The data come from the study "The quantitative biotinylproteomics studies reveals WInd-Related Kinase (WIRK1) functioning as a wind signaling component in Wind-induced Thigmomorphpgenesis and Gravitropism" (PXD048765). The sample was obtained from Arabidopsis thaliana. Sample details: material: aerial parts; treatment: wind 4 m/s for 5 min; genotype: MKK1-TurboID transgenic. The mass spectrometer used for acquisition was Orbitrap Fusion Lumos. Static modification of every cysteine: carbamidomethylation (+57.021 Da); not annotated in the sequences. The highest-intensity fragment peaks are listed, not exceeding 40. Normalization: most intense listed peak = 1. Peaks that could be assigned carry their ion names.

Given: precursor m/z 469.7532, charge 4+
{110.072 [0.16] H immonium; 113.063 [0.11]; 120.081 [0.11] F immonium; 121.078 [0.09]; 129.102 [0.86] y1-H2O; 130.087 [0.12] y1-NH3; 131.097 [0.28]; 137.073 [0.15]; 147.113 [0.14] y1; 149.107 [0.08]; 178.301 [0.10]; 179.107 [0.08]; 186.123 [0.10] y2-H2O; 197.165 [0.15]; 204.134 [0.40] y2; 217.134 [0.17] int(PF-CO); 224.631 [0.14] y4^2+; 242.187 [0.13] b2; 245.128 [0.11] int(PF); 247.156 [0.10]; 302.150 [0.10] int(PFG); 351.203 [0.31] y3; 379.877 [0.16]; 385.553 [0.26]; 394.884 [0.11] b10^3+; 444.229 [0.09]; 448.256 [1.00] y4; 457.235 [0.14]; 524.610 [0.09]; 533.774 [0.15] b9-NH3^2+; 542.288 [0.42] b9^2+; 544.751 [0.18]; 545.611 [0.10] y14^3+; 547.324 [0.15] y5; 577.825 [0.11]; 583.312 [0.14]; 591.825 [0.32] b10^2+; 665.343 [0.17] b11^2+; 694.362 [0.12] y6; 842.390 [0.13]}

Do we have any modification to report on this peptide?
Yes. Mods: oxidation on M11.

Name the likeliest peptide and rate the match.
KLPDQLHHNVM(ox)VPFGK
Reliability: firm, 99%

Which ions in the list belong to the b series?
b2, b9, b10 and b11.

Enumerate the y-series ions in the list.
y1, y2, y3, y4, y5, y6 and y14.

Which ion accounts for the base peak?
For m/z 448.256, the assignment is y4: the last 4 residues (PFGK), charge 1+.